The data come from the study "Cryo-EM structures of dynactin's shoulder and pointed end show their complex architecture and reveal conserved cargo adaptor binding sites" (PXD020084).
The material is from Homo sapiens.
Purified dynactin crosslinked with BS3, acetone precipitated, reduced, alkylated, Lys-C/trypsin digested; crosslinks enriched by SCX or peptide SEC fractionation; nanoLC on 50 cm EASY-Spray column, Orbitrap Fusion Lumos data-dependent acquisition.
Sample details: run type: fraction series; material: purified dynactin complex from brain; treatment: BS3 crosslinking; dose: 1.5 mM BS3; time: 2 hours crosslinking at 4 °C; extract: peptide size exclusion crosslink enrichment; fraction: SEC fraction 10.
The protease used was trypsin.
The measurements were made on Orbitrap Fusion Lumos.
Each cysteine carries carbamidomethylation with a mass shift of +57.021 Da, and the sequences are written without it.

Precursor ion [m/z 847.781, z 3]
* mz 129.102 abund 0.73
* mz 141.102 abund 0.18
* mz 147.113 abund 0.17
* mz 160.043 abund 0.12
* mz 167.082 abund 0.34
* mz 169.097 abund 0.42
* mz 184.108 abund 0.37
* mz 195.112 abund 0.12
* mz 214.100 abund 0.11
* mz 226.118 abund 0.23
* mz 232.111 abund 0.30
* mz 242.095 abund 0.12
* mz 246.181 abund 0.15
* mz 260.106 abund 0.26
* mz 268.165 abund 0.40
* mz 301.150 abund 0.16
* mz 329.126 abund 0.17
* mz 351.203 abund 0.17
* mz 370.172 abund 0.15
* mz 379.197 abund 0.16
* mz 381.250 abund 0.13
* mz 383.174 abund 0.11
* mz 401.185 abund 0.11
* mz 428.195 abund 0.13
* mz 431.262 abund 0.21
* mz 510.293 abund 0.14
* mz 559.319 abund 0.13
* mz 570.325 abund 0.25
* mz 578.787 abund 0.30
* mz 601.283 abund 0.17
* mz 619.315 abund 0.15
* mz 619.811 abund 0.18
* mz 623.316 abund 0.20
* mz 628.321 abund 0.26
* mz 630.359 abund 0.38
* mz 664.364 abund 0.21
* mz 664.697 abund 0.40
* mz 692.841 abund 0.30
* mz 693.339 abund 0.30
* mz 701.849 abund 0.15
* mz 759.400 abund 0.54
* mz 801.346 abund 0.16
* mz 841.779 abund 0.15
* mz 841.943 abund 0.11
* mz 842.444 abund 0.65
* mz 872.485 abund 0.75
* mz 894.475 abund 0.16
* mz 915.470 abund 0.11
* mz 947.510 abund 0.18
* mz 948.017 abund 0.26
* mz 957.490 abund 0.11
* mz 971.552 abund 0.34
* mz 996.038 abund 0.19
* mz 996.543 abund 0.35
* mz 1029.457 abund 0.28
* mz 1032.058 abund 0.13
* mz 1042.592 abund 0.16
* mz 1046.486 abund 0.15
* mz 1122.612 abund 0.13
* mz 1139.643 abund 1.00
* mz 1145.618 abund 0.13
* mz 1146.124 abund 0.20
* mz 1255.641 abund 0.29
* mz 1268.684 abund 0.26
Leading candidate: QMSVKEDLDKVEPAVIEAQNAVK, 0.99
Modifications: none; Molecular formula: C109H185N29O38S; Intensity explained: 62%; Bonds covered: 13 of 22; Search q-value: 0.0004; Source protein: Cytoplasmic dynein 1 heavy chain 1 (DYNC1H1, Q14204); Position in protein: 3275-3297; Protein's organism: Homo sapiens; Residues whose order the peaks leave open: Q1-M2, S3-D9, K10-V11, N20-A21
Fragment matches: 147.11 (y1 +K); 246.18 (y2 +V); 431.26 (y4 +NA); 559.32 (y5 +Q); 630.36 (y6 +A); 759.40 (y7 +E); 872.49 (y8 +I); 971.55 (y9 +V); 1042.59 (y10 +A); 1139.64 (y11 +P); 570.33 (y11²⁺); 1268.68 (y12 +E); 260.11 (b2 +QM); 1046.49 (b9); 701.85 (b12²⁺ +KVE); 129.10 (y1-H2O); 1122.61 (y11-NH3); 242.10 (b2-H2O); 329.13 (b3-H2O); 428.20 (b4-H2O); 801.35 (b7-NH3); 1029.46 (b9-NH3); 578.79 (b10-H2O²⁺); 1255.64 (b11-H2O); 628.32 (b11-H2O²⁺); 692.84 (b12-H2O²⁺); 693.34 (b12-NH3²⁺); 232.11 (a2); 841.78 (p-H2O³⁺); 141.10 (PA-CO internal); 169.10 (PA internal); 268.17 (PAV internal); 381.25 (PAVI internal); 510.29 (PAVIE internal)